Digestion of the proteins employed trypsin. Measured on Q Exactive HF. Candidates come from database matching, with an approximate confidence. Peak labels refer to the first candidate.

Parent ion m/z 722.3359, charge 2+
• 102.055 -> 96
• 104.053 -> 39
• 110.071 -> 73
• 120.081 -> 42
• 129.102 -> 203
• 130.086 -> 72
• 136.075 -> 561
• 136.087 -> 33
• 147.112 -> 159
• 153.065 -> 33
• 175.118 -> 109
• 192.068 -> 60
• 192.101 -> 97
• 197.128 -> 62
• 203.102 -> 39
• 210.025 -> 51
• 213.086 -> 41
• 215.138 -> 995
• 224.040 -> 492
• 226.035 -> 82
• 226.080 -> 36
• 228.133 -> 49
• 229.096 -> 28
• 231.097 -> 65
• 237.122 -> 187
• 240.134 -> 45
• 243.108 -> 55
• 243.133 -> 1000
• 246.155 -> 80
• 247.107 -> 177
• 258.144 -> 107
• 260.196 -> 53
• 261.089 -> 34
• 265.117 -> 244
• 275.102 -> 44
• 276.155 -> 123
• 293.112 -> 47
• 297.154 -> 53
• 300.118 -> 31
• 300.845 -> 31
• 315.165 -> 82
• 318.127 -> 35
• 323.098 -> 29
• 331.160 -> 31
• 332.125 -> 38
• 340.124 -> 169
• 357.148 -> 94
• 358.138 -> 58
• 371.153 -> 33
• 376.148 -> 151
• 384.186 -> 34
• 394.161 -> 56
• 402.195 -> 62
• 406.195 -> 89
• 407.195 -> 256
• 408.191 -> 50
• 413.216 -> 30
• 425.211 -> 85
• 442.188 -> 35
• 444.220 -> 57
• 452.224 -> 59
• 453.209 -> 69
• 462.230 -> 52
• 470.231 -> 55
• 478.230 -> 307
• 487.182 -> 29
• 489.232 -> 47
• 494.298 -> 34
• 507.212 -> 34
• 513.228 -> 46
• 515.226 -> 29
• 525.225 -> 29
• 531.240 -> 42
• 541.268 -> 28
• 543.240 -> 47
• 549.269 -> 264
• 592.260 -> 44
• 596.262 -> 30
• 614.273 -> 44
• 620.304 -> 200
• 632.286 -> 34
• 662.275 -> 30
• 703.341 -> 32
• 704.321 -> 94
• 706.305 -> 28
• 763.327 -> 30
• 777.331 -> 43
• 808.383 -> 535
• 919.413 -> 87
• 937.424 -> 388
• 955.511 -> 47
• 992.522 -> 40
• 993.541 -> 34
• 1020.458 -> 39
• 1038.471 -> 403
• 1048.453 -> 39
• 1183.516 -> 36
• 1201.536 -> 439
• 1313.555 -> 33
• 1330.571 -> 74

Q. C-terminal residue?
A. The residue is lysine (K).

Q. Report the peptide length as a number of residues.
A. Length: 13 residues.

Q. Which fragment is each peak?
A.
mz,ion
147.112,y1 +K
276.155,y2 +E
407.195,y3 +M
478.230,y4 +A
549.269,y5 +A
620.304,y6 +A
808.383,y8 +ST
937.424,y9 +E
1038.471,y10 +T
1201.536,y11 +Y
1330.571,y12 +E
243.133,b2 +IE
406.195,b3 +Y
129.102,y1-H2O
130.086,y1-NH3
258.144,y2-H2O
703.341,y7-H2O
704.321,y7-NH3
919.413,y9-H2O
1020.458,y10-H2O
1183.516,y11-H2O
592.260,y11-H2O^2+
1313.555,y12-NH3
489.232,b4-H2O
215.138,a2
203.102,int(TE-CO)
213.086,int(TE-H2O)
231.097,int(TE)
237.122,int(YT-CO)
247.107,int(YT-H2O)
261.089,int(ME)
265.117,int(YT)
275.102,int(EY-H2O)
293.112,int(EY)
300.118,int(TES-H2O)
315.165,int(TAAA)
318.127,int(TES)
331.160,int(STAA)
332.125,int(AME)
376.148,int(EYT-H2O)
394.161,int(EYT)
102.055,immonium E
104.053,immonium M
136.075,immonium Y

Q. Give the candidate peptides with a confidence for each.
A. IEYTESTAAAMEK [0.99]